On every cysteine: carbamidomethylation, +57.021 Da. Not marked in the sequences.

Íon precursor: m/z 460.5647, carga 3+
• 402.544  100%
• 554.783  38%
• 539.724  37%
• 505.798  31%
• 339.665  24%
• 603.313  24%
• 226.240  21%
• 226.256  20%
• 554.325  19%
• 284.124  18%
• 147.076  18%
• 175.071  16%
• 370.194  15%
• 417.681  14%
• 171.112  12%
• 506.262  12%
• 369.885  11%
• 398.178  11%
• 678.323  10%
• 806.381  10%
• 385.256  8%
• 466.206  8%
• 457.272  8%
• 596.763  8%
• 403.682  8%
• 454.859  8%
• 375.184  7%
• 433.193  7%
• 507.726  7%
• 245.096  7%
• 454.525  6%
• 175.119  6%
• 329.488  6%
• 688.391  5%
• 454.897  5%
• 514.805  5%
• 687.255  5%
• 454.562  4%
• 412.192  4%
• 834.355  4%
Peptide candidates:
1. SSPPPKPHS[Phospho]PLR: near certain, 99%
Modifications: phosphorylation on S9
Calculated mass: 1378.6759 Da
Explained intensity: 52%
Backbone bonds with an ion: 5 of 11
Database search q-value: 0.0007
Stretches of unproven order: P5-S9, P10-L11
Identified fragments:
402.544 → y10+++
554.783 → y9++
505.798 → y9-H3PO4++
603.313 → y10++
554.325 → y10-H3PO4++
147.076 → a2
175.071 → b2
370.194 → y9+++
506.262 → y8++
385.256 → y3
457.272 → y8-H3PO4++
175.119 → y1
688.391 → y6-H3PO4
454.897 → prec-H2O+++ isotope
454.562 → prec-H2O+++

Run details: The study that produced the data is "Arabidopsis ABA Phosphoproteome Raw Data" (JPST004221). The sample was sourced from Arabidopsis thaliana. The digest was prepared with trypsin. Which instrument and fragmentation? Q Exactive and HCD.